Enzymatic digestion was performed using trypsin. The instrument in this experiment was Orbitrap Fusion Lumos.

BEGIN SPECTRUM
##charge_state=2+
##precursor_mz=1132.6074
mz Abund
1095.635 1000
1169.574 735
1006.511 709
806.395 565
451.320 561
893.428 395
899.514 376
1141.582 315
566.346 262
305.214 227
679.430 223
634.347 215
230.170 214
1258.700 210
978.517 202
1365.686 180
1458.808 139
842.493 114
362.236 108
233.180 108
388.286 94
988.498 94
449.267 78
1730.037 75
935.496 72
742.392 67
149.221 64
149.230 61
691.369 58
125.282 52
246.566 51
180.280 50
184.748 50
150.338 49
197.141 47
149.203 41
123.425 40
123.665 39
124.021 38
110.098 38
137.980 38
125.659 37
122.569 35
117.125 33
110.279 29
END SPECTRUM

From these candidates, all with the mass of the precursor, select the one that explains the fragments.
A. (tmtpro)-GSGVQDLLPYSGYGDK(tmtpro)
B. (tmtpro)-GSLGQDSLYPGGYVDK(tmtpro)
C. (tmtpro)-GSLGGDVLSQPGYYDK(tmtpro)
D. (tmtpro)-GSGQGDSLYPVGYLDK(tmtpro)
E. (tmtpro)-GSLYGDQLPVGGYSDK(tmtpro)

D
Count of matched b and y ions: 4 for A, 4 for B, 4 for C, 17 for D and 4 for E.

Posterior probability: 0.99
Annotated peaks:
mz,ion
451.32,y1
566.35,y2
679.43,y3
842.49,y4
899.51,y5
1095.64,y7
1258.70,y8
1458.81,y10
362.24,b1
449.27,b2
634.35,b4
691.37,b5
806.40,b6
893.43,b7
1006.51,b8
1169.57,b9
1365.69,b11
988.50,b8-H2O
978.52,a8
1141.58,a9
305.21,tag ion